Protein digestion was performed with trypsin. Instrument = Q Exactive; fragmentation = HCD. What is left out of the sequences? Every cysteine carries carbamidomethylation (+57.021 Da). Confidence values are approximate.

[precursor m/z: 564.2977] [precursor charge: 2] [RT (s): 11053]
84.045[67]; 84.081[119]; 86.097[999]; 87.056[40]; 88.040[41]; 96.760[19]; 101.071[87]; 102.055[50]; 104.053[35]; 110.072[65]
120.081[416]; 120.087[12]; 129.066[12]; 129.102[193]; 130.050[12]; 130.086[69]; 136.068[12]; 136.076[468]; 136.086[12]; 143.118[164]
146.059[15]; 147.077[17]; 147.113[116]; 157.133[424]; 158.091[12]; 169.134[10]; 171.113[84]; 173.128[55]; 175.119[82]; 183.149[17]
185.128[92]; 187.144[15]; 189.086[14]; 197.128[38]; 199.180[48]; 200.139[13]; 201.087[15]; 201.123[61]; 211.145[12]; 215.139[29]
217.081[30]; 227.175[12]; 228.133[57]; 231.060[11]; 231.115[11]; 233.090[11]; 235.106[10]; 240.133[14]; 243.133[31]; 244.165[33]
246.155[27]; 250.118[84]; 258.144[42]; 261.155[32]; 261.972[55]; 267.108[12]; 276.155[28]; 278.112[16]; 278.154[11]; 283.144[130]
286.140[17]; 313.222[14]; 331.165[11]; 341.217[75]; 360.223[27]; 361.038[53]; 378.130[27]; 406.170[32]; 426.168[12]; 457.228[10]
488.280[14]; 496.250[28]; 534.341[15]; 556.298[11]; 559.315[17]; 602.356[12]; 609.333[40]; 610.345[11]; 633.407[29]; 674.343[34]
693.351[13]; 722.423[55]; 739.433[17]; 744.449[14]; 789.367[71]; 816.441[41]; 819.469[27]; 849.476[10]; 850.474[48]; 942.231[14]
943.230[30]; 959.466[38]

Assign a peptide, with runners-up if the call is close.
NYQLLSSFR
Certainty: 0.85

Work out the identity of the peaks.
86.10: Imm-L/I, 136.08: Imm-Y, 120.08: Imm-F, 101.07: Imm-Q, 250.12: a2, 175.12: y1, 789.37: b7-NH3, 84.05: Imm-Q-NH3, 201.12: int. LS, 173.13: int. LS-CO, 722.42: y6, 850.47: y7, 199.18: int. LL-CO, 87.06: a1, 609.33: y5, 406.17: b3, 496.25: y4, 278.11: b2, 158.09: y1-NH3, 227.18: int. LL, 235.11: int. SF
Looks chimeric with: GLGLDDALEAR (2+), giving 171.11: b2, 228.13: b3, 246.16: y2, 341.22: b4, 488.28: y4, 559.32: y5, 674.34: y6